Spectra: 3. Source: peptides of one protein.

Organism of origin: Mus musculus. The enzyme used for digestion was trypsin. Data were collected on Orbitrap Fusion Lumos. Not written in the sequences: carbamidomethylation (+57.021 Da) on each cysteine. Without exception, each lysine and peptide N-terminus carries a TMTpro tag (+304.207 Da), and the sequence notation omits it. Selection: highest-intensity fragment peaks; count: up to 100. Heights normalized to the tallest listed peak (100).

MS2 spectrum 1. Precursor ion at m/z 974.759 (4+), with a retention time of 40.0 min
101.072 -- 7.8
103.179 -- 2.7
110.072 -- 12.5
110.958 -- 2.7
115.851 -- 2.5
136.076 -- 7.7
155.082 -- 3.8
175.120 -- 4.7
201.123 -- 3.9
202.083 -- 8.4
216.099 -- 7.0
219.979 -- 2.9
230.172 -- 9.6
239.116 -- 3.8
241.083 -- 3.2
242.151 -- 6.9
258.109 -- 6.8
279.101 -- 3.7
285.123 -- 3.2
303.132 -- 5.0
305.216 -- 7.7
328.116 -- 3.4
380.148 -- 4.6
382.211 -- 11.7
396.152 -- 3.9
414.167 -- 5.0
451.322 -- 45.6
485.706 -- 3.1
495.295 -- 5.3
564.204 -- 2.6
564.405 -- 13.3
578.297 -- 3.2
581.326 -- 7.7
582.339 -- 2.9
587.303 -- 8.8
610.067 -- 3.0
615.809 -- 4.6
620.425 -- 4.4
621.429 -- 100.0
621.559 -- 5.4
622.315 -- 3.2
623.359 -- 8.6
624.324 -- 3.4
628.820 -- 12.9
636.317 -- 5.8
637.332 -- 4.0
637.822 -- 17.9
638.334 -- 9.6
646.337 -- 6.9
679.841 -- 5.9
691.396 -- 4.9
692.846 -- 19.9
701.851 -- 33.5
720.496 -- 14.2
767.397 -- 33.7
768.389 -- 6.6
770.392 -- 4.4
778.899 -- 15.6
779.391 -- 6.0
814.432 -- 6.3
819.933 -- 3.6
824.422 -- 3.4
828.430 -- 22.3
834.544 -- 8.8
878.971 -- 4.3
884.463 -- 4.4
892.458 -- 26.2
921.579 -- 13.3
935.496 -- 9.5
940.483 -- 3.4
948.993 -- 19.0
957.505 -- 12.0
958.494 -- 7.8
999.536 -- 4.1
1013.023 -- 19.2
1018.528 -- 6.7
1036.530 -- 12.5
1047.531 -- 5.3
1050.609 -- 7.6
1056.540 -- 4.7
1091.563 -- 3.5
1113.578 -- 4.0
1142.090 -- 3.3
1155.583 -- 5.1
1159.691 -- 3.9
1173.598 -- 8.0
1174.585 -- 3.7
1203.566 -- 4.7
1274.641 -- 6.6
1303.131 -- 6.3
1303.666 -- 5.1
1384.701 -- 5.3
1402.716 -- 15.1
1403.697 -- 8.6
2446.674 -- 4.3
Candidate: FEGEPATHTQPGVQLQSNTYDLQESNVGLK 99%
Ion assignments: 101.072 (imm Q) | 110.072 (imm H) | 136.076 (imm Y) | 155.082 (internal PG) | 202.083 (internal SN) | 216.099 (internal QS) | 239.116 (internal TH) | 242.151 (internal QL) | 258.109 (internal QE) | 279.101 (internal YD) | 285.123 (internal SNT-H2O) | 303.132 (internal SNT) | 305.216 (tag ion) | 380.148 (internal TYD) | 382.211 (internal QPGV) | 451.322 (y1) | 495.295 (internal PGVQL) | 564.405 (y2) | 578.297 (b8-H2O²⁺) | 581.326 (b2) | 587.303 (b8²⁺) | 621.429 (y3) | 623.359 (internal PGVQLQ) | 628.820 (b9-H2O²⁺) | 636.317 (internal PATHTQ) | 637.822 (b9²⁺) | 692.846 (b10-H2O²⁺) | 701.851 (b10²⁺) | 720.496 (y4) | 767.397 (b4) | 770.392 (b12-NH3²⁺) | 778.899 (b12²⁺) | 828.430 (b13²⁺) | 834.544 (y5) | 884.463 (y13-NH3²⁺) | 892.458 (b14²⁺) | 921.579 (y6) | 935.496 (b6) | 940.483 (b15-NH3²⁺) | 948.993 (b15²⁺) | 1013.023 (b16²⁺) | 1018.528 (b7-H2O) | 1036.530 (b7) | 1047.531 (b17-H2O²⁺) | 1050.609 (y7) | 1056.540 (b17²⁺) | 1113.578 (b18²⁺) | 1155.583 (b8-H2O) | 1173.598 (b8) | 1274.641 (b9) | 1303.131 (b21²⁺) | 1384.701 (b10-H2O) | 1402.716 (b10)

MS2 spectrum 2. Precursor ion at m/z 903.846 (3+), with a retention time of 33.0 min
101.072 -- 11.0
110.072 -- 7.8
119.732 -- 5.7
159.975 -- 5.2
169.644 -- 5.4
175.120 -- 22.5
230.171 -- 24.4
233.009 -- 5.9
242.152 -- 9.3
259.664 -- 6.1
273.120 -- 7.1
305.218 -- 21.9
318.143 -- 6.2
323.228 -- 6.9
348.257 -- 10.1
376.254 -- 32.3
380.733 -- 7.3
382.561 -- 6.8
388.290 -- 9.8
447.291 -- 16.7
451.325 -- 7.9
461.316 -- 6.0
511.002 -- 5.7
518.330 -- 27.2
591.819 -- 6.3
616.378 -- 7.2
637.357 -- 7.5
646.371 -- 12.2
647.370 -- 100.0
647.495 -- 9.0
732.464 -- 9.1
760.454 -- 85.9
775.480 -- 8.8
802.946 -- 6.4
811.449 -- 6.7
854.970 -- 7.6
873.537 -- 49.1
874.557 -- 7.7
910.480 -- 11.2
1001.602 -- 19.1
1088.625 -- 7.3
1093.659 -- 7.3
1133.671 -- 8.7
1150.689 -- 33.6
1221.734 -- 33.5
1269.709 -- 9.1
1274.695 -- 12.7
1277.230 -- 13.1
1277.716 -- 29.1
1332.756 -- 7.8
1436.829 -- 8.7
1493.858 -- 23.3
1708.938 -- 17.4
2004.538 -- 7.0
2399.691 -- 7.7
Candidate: AAAELLQSQGSQAGGSQTLKR 99%
Ion assignments: 101.072 (imm Q) | 175.120 (y1) | 242.152 (internal LQ) | 273.120 (internal SQG) | 305.218 (tag ion) | 348.257 (a1) | 376.254 (b1) | 447.291 (b2) | 518.330 (b3) | 647.370 (b4) | 732.464 (a5) | 760.454 (b5) | 802.946 (y13-NH3²⁺) | 811.449 (y13²⁺) | 854.970 (y14²⁺) | 873.537 (b6) | 910.480 (y15-NH3²⁺) | 1001.602 (b7) | 1088.625 (b8) | 1093.659 (y7) | 1133.671 (y8-NH3) | 1150.689 (y8) | 1221.734 (y9) | 1332.756 (y10-NH3) | 1436.829 (y11) | 1493.858 (y12) | 1708.938 (y14)

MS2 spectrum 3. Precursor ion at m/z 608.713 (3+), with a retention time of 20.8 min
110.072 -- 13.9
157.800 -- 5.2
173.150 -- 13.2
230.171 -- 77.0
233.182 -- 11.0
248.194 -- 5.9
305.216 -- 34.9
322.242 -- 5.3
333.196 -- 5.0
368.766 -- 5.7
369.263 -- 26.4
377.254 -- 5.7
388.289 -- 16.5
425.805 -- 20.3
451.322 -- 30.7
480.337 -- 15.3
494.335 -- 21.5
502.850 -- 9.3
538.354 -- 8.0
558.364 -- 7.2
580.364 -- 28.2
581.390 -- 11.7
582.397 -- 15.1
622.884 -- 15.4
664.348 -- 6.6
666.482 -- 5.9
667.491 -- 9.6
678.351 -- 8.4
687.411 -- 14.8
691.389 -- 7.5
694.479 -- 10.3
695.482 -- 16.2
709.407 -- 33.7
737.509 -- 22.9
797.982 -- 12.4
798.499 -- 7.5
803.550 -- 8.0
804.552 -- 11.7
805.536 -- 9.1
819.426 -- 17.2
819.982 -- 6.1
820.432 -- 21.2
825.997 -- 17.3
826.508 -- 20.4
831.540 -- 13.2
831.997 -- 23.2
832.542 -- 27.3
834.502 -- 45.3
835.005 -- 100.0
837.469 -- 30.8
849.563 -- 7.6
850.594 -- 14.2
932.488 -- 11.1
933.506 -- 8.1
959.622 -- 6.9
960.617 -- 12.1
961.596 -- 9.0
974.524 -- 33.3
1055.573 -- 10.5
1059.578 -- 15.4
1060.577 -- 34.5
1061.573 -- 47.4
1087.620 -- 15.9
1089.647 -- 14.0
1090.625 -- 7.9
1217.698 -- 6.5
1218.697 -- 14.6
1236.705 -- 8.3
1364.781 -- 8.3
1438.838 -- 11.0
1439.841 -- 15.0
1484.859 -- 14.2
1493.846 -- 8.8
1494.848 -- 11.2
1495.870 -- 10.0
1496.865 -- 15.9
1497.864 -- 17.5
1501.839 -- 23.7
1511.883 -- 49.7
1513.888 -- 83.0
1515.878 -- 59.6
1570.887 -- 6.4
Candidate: KLHQEEK 99%
Ion assignments: 110.072 (imm H) | 305.216 (tag ion) | 369.263 (b1²⁺) | 425.805 (b2²⁺) | 451.322 (y1) | 494.335 (b3²⁺) | 558.364 (b4²⁺) | 580.364 (y2) | 622.884 (b5²⁺) | 687.411 (b6²⁺) | 709.407 (y3) | 820.432 (y4-NH3) | 837.469 (y4) | 974.524 (y5) | 1087.620 (y6)

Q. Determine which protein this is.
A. Septin-6 (Septin6, Q9R1T4).

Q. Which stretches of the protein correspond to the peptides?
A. FEGEPATHTQPGVQLQSNTYDLQESNVGLK (67-96), KLHQEEK (373-379), AAAELLQSQGSQAGGSQTLKR (401-421).

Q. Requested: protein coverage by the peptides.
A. 58 of the 434 residues, or 13%.